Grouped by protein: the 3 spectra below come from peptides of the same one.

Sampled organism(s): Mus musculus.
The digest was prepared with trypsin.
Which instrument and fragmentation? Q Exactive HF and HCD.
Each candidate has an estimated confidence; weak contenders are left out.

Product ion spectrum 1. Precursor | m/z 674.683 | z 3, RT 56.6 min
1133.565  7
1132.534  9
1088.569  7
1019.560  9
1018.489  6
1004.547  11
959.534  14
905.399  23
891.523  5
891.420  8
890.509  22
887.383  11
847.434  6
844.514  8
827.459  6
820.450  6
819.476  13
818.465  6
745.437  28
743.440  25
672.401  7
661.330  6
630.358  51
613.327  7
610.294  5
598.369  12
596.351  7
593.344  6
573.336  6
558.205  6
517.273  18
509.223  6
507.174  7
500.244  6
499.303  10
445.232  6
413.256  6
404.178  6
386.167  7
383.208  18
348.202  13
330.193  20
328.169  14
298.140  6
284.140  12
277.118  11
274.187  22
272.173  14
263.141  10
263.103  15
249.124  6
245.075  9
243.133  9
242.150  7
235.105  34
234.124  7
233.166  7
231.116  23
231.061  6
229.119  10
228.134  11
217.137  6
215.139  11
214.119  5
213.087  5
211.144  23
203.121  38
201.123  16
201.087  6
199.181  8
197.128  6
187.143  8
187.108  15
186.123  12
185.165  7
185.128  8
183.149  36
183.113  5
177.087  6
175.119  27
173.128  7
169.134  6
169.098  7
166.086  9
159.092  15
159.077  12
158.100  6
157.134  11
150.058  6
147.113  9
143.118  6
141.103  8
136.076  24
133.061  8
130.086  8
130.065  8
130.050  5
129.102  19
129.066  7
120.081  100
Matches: {"HPIPSEEDINFILNEVR": "almost certain, 99%"}
Peaks accounted for: immonium F at 120.081; y1 at 175.119; y2 at 274.187; b3-H2O at 330.193; b3 at 348.202; y4-NH3 at 500.244; y4 at 517.273; int PSEED at 558.205; y5-NH3 at 613.327; y5 at 630.358; b6 at 661.330; y6 at 743.440; b8-H2O at 887.383; y7 at 890.509; b8 at 905.399; y8 at 1004.547; b9 at 1018.489; b10 at 1132.534

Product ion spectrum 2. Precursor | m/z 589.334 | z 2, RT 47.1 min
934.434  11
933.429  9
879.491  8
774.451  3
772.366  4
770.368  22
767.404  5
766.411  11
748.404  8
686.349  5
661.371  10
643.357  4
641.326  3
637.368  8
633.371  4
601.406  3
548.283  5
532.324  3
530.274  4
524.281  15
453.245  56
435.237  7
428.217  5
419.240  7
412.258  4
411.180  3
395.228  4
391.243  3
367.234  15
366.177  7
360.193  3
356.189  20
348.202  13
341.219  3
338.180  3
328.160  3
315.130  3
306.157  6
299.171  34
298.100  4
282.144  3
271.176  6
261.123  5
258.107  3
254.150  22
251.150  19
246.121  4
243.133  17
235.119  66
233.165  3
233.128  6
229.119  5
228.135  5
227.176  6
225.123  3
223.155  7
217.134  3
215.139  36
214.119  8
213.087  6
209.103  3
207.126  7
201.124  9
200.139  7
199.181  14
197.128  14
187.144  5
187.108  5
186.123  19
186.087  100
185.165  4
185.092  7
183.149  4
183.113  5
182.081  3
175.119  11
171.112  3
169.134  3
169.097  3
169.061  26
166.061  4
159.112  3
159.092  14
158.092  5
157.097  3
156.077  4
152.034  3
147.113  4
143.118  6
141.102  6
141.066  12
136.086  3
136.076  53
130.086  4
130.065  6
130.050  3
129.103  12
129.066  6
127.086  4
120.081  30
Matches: {"ANLLEIAPHLS": "almost certain, 99%"}
Peaks accounted for: a2 at 158.092; b2-NH3 at 169.061; b2 at 186.087; y2-H2O at 201.124; a3 at 271.176; b3-NH3 at 282.144; b3 at 299.171; int APH at 306.157; y3-H2O at 338.180; int NLL at 341.219; int PHL at 348.202; y3 at 356.189; b4-NH3 at 395.228; b4 at 412.258; int IAPH at 419.240; y4-H2O at 435.237; y4 at 453.245; y5 at 524.281; y6 at 637.368; y7-H2O at 748.404; y7 at 766.411; y8 at 879.491

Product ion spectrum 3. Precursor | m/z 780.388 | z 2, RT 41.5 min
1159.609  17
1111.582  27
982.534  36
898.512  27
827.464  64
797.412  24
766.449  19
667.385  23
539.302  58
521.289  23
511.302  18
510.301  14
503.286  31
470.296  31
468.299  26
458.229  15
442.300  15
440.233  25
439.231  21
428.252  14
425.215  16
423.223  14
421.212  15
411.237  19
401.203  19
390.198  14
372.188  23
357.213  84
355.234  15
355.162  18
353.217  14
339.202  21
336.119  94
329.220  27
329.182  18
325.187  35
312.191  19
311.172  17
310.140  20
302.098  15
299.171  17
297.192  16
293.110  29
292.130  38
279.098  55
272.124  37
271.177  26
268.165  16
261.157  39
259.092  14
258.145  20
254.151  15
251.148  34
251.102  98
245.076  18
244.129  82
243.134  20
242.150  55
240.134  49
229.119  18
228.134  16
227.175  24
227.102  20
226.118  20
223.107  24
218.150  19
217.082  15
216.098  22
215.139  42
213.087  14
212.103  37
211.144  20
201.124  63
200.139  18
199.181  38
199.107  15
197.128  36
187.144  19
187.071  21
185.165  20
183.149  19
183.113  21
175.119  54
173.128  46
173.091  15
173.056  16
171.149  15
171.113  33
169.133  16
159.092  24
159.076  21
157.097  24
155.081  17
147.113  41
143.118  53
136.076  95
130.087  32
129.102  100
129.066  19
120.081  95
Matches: {"DYGLESEVAQHLAK": "almost certain, 99%"}
Peaks accounted for: y1-H2O at 129.102; y1-NH3 at 130.087; immonium Y at 136.076; y1 at 147.113; y2-H2O at 200.139; y2-NH3 at 201.124; y2 at 218.150; a2 at 251.102; b2 at 279.098; int VAQ at 299.171; b3 at 336.119; y4 at 468.299; y6 at 667.385; y7 at 766.449; y9 at 982.534; y10 at 1111.582

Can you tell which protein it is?
Glycerol-3-phosphate dehydrogenase, mitochondrial (Gpd2, Q64521).

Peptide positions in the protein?
ANLLEIAPHLS (145-155), HPIPSEEDINFILNEVR (364-380), DYGLESEVAQHLAK (486-499).

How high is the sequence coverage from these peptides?
42 of the 727 residues, or 6%.